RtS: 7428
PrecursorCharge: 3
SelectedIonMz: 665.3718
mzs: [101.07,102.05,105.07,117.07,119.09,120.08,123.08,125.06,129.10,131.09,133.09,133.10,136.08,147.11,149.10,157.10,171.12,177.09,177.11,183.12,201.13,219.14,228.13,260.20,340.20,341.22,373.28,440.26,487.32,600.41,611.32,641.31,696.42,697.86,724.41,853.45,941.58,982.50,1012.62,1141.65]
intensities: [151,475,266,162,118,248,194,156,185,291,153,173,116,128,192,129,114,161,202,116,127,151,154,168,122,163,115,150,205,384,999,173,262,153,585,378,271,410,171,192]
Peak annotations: 147.11: y1; 260.20: y2; 373.28: y3; 487.32: y4; 600.41: y5; 941.58: y8; 1012.62: y9; 1141.65: y10; 440.26: b4; 611.32: b6; 724.41: b7; 853.45: b8; 982.50: b9; 641.31: b12²⁺; 697.86: b13²⁺; 129.10: y1-H2O; 696.42: a7; 228.13: internal-NI; 341.22: internal-NLL; 102.05: imm. E
Candidate: RPSVGNIQ[Deamidated]EANNLLNIIK
Estimated probability: 0.99
Modified residues: deamidation on Q8 | Elemental formula: C86H148N26O28 | Theoretical neutral mass: 1993.0956 Da | Intensity explained: 63% | Bonds covered: 12 of 17 | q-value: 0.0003 | From protein: Small ribosomal subunit protein bS1m (MRP51, Q02950) | Protein positions: 325-342 | Observed mass: 1993.094 Da

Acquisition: The sample was sourced from Saccharomyces cerevisiae. Sample details: material: mitochondria. Protease: trypsin. Acquisition was done on Orbitrap Exploris 480.